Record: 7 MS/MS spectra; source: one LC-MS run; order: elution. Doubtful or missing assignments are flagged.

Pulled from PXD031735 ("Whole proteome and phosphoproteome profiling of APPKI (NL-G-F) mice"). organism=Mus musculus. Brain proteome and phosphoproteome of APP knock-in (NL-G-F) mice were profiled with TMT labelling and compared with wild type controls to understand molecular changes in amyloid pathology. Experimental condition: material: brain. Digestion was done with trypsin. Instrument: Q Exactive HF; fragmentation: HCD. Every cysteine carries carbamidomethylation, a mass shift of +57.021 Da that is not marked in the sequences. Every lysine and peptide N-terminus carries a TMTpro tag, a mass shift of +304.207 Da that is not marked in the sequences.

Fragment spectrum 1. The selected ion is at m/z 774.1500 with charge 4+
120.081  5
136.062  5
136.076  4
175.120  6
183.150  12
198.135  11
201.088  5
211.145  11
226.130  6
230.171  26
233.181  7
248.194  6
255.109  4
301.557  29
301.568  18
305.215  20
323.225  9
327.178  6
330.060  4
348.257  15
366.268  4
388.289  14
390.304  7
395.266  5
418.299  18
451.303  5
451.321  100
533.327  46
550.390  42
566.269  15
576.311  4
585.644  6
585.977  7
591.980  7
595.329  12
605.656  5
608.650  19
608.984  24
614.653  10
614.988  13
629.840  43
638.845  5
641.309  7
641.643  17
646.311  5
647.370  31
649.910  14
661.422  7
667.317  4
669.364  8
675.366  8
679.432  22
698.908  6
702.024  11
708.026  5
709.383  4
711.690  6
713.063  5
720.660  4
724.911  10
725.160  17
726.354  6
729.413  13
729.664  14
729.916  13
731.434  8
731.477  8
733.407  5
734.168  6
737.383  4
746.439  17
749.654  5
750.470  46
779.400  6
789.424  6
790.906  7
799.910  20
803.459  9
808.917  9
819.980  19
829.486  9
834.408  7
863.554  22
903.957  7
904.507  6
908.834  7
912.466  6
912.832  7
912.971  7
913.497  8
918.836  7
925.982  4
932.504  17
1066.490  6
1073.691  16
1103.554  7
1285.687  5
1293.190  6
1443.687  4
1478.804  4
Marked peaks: y1 451.32, y2 550.39, y3 679.43, y4 750.47, y5 863.55, y7 1073.69, b1 418.30, b2 533.33, b3 647.37, b4 746.44, b5 803.46, b6 932.50, b8 2+ 595.33, y3-H2O 661.42, y9-H3PO4 2+ 649.91, y12-H3PO4 2+ 819.98, b4-NH3 729.41, b9-H3PO4 2+ 629.84, b12-H3PO4 2+ 799.91, a1 390.30, a6 904.51, internal-PI-CO 183.15, internal-AE 201.09, internal-PI 211.15, internal-PILA 395.27, intact tag 305.22
Candidate: LDNVGETRS[+79.9663]PQDRS[+79.9663]PILAEVK at M+1 (confidence 99%)
Protein: Voltage-gated delayed rectifier potassium channel KCNH1 (Kcnh1, Q60603)

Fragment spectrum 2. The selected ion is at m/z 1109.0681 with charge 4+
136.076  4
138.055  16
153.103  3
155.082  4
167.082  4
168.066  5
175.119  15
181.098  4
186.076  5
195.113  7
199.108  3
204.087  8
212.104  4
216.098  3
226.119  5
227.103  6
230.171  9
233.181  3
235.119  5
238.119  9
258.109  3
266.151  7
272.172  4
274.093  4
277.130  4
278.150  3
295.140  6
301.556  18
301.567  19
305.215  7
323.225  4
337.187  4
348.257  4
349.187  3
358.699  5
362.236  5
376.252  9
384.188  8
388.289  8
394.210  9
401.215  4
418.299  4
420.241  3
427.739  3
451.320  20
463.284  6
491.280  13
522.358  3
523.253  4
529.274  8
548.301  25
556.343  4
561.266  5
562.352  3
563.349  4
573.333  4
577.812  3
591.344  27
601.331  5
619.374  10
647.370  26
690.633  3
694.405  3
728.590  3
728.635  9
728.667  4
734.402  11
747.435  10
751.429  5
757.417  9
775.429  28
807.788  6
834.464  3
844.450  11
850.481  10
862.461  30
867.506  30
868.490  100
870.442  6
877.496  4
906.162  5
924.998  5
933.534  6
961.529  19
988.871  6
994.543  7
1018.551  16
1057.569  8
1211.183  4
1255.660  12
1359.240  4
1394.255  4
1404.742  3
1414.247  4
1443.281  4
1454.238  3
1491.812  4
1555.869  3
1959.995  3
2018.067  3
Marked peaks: y1 175.12, y3 401.22, y5 601.33, y8 868.49, b1 362.24, b2 491.28, b3 548.30, b4 647.37, b5 734.40, b6 862.46, b7 961.53, b8 1018.55, b22 2+ 1414.25, y3-NH3 384.19, y8-H2O 850.48, b6-H2O 844.45, b11-H2O 1255.66, a2 463.28, a4 619.37, a6 834.46, a7 933.53, internal-GPG 212.10, internal-PPA 266.15, intact tag 305.22
Candidate: GEGVSQVGPGTPPAPES[+79.9663]PRKPIS[+79.9663]GVQGNDPGISLPQ[+0.9840]R at M+1 (confidence 90%)
Protein: 182 kDa tankyrase-1-binding protein (Tnks1bp1, P58871)

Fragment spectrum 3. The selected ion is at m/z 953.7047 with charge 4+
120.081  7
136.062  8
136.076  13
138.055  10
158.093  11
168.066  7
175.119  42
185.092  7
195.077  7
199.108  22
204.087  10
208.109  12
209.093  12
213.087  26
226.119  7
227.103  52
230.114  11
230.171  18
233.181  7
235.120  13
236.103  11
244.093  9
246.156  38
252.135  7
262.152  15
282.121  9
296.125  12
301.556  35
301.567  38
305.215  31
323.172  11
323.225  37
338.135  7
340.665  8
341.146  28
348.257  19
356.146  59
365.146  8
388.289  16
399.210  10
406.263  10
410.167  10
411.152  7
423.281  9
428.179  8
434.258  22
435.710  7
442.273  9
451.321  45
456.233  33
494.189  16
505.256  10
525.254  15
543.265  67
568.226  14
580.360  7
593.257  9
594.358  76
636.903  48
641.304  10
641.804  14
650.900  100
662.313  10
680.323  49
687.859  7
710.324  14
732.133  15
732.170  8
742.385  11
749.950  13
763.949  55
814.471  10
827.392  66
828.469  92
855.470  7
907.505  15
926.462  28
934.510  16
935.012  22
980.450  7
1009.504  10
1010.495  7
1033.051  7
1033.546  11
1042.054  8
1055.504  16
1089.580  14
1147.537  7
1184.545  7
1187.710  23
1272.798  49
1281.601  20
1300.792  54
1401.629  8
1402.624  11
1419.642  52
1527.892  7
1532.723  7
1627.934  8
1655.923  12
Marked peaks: y1 175.12, y2 262.15, y3 399.21, y4 456.23, y5 543.27, y6 680.32, y6 2+ 340.67, y7 827.39, y8 926.46, y9 1055.50, y10 1184.55, y11 1281.60, y11 2+ 641.30, b1 406.26, b9 1187.71, b9 2+ 594.36, b10 1300.79, b10 2+ 650.90, b12 2+ 763.95, b13 1655.92, b13 2+ 828.47, b15 2+ 934.51, b17 2+ 1042.05, y1-NH3 158.09, y5-H2O 525.25, y6-H2O 662.31, b17-H2O 2+ 1033.05, b17-NH3 2+ 1033.55, a10 1272.80, a13 1627.93, internal-PD-CO 185.09, internal-PT 199.11, internal-PE-H2O 209.09, internal-PD 213.09, internal-PE 227.10, internal-DQ 244.09, internal-HSG 282.12, internal-PEE-H2O 338.14, internal-PDQ 341.15, internal-PEE 356.15, internal-PDQS 428.18, internal-PEEPD 568.23, Imm-F 120.08, intact tag 305.22, y11 2+ iso1 641.80, b15 2+ iso1 935.01
Candidate: TRPTILGSGLPEEPDQSLS[+79.9663]S[+79.9663]PEEVFHSGHSR at M+1 (confidence 55%) / TRPTILGSGLPEEPDQS[+79.9663]LSS[+79.9663]PEEVFHSGHSR at M+1 (confidence 35%) / TRPTILGSGLPEEPDQS[+79.9663]LS[+79.9663]SPEEVFHSGHSR at M+1 (confidence 5%)
Protein: Early estrogen-induced gene 1 protein (Eeig1, Q78T81)

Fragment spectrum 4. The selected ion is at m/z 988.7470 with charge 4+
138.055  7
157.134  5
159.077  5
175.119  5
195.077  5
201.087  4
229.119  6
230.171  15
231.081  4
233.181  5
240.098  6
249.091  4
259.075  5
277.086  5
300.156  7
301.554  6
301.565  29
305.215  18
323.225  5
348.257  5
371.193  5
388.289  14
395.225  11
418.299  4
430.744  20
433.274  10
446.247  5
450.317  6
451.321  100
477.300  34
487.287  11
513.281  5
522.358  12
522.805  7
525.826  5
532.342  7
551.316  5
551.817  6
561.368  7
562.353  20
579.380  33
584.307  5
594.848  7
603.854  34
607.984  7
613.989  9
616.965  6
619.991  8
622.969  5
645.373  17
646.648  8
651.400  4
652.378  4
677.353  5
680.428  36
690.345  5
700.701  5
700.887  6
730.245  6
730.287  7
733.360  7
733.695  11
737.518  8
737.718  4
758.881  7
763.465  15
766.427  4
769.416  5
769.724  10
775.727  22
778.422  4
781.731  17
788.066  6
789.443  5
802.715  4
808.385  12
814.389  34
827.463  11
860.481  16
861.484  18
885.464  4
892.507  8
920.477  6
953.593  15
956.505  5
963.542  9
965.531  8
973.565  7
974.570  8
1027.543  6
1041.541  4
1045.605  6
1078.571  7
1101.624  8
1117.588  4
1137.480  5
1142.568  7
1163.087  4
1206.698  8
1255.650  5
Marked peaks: y1 451.32, y2 579.38, y3 680.43, y4 827.46, y5 956.51, y6 1027.54, y7 1142.57, y8 1255.65, b1 737.52, b3 953.59, b3 2+ 477.30, b4 2+ 525.83, b8 2+ 758.88, b14 3+ 690.35, b15 3+ 733.36, b17 3+ 814.39, y2-H2O 561.37, y2-NH3 562.35, y4-CH4SO 763.47, y5-CH4SO 892.51, y6-CH4SO 963.54, y7-CH4SO 1078.57, b6-H3PO4 1206.70, b6-H3PO4 2+ 603.85, b7-H3PO4 2+ 652.38, b9-H3PO4 2+ 778.42, internal-DLA 300.16, internal-IEQ 371.19, intact tag 305.22, b15 3+ iso1 733.70
Candidate: KSEPSS[+79.9663]PDHGSSAIEQDLAALDAEM[+15.9949]TQK at M+1 (confidence 80%) / KSEPS[+79.9663]SPDHGSSAIEQDLAALDAEM[+15.9949]TQK at M+1 (confidence 15%)

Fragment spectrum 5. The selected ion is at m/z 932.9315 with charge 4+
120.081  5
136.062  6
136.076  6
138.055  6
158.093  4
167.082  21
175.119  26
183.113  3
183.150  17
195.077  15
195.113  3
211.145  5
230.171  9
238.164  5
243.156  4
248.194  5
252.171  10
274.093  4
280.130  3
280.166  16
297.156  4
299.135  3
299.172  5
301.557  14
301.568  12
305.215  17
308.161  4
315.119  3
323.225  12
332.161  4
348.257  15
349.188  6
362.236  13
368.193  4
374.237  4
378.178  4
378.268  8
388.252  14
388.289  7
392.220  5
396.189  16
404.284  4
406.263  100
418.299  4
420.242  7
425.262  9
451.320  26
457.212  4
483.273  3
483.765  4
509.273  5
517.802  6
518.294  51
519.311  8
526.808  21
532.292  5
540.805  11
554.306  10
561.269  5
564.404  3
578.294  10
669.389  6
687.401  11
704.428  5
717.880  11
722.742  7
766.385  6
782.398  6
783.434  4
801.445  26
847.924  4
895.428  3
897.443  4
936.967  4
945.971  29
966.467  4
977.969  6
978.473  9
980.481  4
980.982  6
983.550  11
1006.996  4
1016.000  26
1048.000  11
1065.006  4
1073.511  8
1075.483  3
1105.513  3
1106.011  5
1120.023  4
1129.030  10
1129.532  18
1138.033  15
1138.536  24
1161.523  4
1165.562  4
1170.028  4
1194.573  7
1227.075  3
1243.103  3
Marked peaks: y1 175.12, y3 425.26, y4 554.31, y16 2+ 977.97, b1 406.26, b4 687.40, b5 801.45, y1-NH3 158.09, y6-CH4SO 766.39, y7-CH4SO 895.43, y8-CH4SO 966.47, y10-CH4SO 1165.56, y16-CH4SO 2+ 945.97, y18-H3PO4 2+ 1048.00, y19-H3PO4 2+ 1105.51, y20-H3PO4 2+ 1170.03, b4-H2O 669.39, b5-H2O 783.43, b7-H3PO4 983.55, a1 378.27, internal-PSN 299.14, internal-PPSN 396.19, internal-PPSNL 509.27, intact tag 305.22, y16 2+ iso1 978.47, y19-H3PO4 2+ iso1 1106.01
Candidate: TPPSNLS[+79.9663]PIEDAS[+79.9663]PTEELRQAAEM[+15.9949]EELHR at M+1 (confidence 90%)

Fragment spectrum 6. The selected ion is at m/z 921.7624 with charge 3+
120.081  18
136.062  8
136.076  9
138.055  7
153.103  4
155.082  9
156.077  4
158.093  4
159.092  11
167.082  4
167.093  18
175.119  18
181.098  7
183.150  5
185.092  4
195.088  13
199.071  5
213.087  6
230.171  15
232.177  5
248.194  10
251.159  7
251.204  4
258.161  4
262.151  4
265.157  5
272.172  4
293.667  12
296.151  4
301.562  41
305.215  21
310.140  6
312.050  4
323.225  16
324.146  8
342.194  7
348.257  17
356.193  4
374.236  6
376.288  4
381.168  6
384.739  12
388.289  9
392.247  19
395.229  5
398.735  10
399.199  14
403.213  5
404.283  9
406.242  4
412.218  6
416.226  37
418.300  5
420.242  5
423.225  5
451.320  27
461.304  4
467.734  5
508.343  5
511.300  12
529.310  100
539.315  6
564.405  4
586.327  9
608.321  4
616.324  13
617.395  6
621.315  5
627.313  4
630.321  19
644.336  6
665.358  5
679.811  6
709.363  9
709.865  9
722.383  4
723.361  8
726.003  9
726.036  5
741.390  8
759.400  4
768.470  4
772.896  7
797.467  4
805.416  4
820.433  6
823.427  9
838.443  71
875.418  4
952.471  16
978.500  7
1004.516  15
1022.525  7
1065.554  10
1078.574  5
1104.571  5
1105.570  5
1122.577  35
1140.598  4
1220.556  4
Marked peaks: y1 175.12, y2 262.15, y4 416.23, y5 529.31, y5 2+ 265.16, y6 644.34, y7 741.39, y8 838.44, b1 392.25, b2 539.32, b9 1220.56, y1-NH3 158.09, y4-NH3 399.20, y5-H2O 511.30, y6-NH3 627.31, y8-H2O 820.43, y10-H3PO4 1022.53, b4-H3PO4 665.36, b5-H3PO4 722.38, b6-H3PO4 823.43, b7-H3PO4 952.47, b8-H3PO4 1065.55, b9-H3PO4 1122.58, b10-H3PO4 2+ 630.32, b11-H3PO4 2+ 723.36, b12-H3PO4 2+ 772.90, internal-PG 155.08, internal-GH-CO 167.09, internal-PD-CO 185.09, internal-GH 195.09, internal-PD 213.09, internal-HW-CO 296.15, internal-PPD 310.14, internal-HW 324.15, internal-GHW 381.17, internal-PPDI 423.23, Imm-F 120.08, Imm-W 159.09, intact tag 305.22
Candidate: SFGS[+79.9663]GTELGHWVTT[+79.9663]PPDIPGSR at M+1 (confidence 40%) / SFGSGT[+79.9663]ELGHWVTT[+79.9663]PPDIPGSR at M+1 (confidence 35%) / SFGS[+79.9663]GTELGHWVT[+79.9663]TPPDIPGSR at M+1 (confidence 10%) / SFGSGT[+79.9663]ELGHWVT[+79.9663]TPPDIPGSR at M+1 (confidence 10%)
Protein: Mitochondrial outer membrane protein SLC25A46 (Slc25a46, Q9CQS4)

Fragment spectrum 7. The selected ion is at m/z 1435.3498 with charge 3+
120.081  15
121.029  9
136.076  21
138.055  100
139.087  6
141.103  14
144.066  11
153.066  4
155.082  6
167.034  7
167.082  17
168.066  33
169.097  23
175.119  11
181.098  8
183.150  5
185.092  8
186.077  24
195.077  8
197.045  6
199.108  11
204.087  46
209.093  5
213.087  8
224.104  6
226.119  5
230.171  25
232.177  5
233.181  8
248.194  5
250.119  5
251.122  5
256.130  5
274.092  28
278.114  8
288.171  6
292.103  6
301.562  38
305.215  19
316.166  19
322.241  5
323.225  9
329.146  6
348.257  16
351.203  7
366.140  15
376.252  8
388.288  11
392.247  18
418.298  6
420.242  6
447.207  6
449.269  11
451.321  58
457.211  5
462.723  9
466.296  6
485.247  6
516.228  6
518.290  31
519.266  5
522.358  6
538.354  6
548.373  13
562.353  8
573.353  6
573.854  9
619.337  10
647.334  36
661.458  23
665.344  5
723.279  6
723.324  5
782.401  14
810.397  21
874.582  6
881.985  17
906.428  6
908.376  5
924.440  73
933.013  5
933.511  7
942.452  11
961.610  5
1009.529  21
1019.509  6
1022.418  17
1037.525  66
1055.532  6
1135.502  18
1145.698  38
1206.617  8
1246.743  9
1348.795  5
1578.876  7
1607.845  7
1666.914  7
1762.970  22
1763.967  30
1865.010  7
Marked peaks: y1 451.32, y3 661.46, y5 874.58, y6 961.61, y8 1145.70, y8 2+ 573.35, y9 1246.74, y13 1578.88, y15 1762.97, y15 2+ 881.99, b1 392.25, b2 449.27, b5 908.38, b6 1022.42, b7 1135.50, b3-H3PO4 518.29, b4-H3PO4 647.33, b5-H3PO4 810.40, b6-H3PO4 924.44, b7-H3PO4 1037.53, internal-PAF 316.17, internal-PSGS 329.15, internal-PAFM 447.21, internal-PSSGR 485.25, Imm-F 120.08, Imm-Y 136.08, intact tag 305.22, y8 2+ iso1 573.85, y15 iso1 1763.97
Candidate: SGS[+79.9663]EYNLPAFMSLYS[+79.9663]PTETPSGSSTTPSSGRPLK at M+2 (confidence 30%) / SGS[+79.9663]EYNLPAFMSLYSPTET[+79.9663]PSGSSTTPSSGRPLK at M+2 (confidence 30%) / SGS[+79.9663]EYNLPAFMS[+79.9663]LYSPTETPSGSSTTPSSGRPLK at M+2 (confidence 10%) / SGS[+79.9663]EYNLPAFMSLYSPT[+79.9663]ETPSGSSTTPSSGRPLK at M+2 (confidence 5%) / something unlisted (confidence 25%)
Protein: Protein bassoon (Bsn, O88737)